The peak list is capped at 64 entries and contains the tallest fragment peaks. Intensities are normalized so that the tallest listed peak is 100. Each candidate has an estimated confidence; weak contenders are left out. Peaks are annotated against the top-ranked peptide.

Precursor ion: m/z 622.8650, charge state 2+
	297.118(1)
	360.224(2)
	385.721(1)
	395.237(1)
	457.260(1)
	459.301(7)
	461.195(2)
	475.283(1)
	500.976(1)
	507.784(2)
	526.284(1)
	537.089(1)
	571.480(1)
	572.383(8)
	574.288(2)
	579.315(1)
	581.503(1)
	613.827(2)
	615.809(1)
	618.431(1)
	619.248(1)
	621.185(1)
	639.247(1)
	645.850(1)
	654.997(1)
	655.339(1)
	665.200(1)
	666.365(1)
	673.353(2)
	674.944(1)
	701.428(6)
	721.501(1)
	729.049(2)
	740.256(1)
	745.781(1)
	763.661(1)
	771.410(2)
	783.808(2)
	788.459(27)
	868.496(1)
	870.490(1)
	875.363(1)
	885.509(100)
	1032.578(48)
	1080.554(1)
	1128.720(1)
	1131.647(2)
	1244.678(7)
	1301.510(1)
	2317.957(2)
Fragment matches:
y4	459.301
y5	572.383
y6	701.428
y7	788.459
y9	1032.578
y10	1131.647
b3	360.224
b6	673.353
b8	885.509
y9-H2O^2	507.784
b6-H2O	655.339
internal FPSE	461.195
internal PSEIV	526.284
Rank 1: LVFPSEIVGKR 0.99
Modified residues: none; Formula: C58H97N15O15; Calculated monoisotopic mass: 1243.7289 Da; Mass error: -10.8 ppm; Cleavages seen: 8 of 10; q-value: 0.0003; Species: Homo sapiens

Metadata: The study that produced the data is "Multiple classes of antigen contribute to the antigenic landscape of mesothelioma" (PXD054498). This one is from Homo sapiens. Sample conditions: material: pleural effusion cells; clinical group: epithelioid malignant pleural mesothelioma; extract: HLA class I peptides (W6/32 immunoprecipitation). The peptides were not produced by a protease digestion step. Measured on Bruker Daltonics timsTOF series.